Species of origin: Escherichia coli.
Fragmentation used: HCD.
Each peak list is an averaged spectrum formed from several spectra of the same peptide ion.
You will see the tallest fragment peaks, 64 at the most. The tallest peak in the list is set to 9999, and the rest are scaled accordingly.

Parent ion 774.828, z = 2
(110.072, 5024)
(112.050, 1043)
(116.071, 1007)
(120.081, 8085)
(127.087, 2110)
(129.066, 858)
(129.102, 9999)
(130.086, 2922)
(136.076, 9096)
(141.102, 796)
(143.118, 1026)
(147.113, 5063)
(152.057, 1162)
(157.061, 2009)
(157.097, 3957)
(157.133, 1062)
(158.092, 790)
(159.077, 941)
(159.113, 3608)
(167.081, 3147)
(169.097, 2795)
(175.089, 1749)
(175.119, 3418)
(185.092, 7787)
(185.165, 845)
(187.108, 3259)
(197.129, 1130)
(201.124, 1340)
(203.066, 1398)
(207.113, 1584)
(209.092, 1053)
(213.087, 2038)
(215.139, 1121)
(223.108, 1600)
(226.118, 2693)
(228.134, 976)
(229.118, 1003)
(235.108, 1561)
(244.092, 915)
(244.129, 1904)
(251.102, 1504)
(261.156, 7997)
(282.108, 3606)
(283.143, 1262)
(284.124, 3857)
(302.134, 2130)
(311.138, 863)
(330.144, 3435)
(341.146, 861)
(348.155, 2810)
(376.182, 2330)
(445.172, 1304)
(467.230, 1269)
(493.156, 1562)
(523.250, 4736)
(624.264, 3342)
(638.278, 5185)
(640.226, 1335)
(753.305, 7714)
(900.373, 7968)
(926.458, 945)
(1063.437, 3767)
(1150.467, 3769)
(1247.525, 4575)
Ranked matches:
  VSDPSYFN(deam)DFDNK [99%]
Elemental formula: C69H93N15O26; Matched intensity: 74%; Bonds covered: 11 of 12; Source protein: LPS-assembly protein LptD (lptD, P31554); Order not shown by the fragments: V1-S2
Identified fragments: y1-H2O at 129.102 | Imm-Y at 136.076 | Imm-F at 120.081 | y2 at 261.156 | y7 at 900.373 | int PS at 185.092 | y6 at 753.305 | y5 at 638.278 | y1 at 147.113 | y4 at 523.250 | y10 at 1247.525 | int PS-CO at 157.097 | b3-H2O at 284.124 | y9 at 1150.467 | y8 at 1063.437 | a2 at 159.113 | int PSY-H2O at 330.144 | y10²⁺ at 624.264 | b2 at 187.108 | int PS-H2O at 167.081 | y1-NH3 at 130.086 | int PSY at 348.155 | b2-H2O at 169.097 | y3 at 376.182 | b3 at 302.134 | int DP at 213.087 | y2-NH3 at 244.129 | int SY-CO at 223.108 | int N(deam)DFD at 493.156 | int SY at 251.102 | int SD at 203.066 | int YF-CO at 283.143 | int YF at 311.138